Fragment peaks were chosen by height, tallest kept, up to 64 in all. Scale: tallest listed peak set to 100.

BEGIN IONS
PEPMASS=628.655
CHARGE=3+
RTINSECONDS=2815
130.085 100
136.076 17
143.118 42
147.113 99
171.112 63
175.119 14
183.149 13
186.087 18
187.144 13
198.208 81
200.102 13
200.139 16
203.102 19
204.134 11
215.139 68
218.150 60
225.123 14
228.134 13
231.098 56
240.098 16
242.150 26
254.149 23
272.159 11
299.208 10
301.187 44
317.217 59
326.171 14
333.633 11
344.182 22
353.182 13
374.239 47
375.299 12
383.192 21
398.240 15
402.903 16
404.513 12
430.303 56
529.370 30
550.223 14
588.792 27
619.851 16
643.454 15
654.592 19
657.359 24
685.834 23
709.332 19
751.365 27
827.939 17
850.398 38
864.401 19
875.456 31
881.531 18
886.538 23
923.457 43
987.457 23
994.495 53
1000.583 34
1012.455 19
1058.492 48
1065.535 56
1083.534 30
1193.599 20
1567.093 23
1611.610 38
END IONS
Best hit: LGLTELQAAHEM(+15.99)AEGVAK 98%
Modifications: oxidation on M12 | Elemental formula: C80H134N22O28S | Calculated mass: 1882.9459 Da | Share of listed intensity explained: 47% | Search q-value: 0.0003 | Order not fixed by the main ion series: L1-G2, L3-E5, L6-A8, E11-E14
Matched peaks: 130.085 = y(1)-NH3, 147.113 = y(1), 171.112 = b(2), 218.150 = y(2), 317.217 = y(3), 1065.535 = y(11)-CH4SO, 994.495 = y(10)-CH4SO, 1058.492 = y(10), 374.239 = y(4), 923.457 = y(9)-CH4SO, 143.118 = a(2), 850.398 = y(8), 657.359 = y(7)-CH4SO, 987.457 = y(9), 685.834 = y(13)++, 254.149 = int. GLT-H2O, 344.182 = int. LTE, 200.139 = y(2)-H2O, 326.171 = int. LTE-H2O, 228.134 = int. GVA, 272.159 = int. GLT, 299.208 = y(3)-H2O

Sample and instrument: This one is from Schistosoma mansoni. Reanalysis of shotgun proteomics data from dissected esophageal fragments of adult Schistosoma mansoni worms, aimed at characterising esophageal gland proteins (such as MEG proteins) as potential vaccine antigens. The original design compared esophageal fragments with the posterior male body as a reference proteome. Conditions of this sample: material: esophageal fragment of adult worm; time: adult, 45 days after mouse infection. The digestion used trypsin. Instrument for these spectra: Q Exactive HF.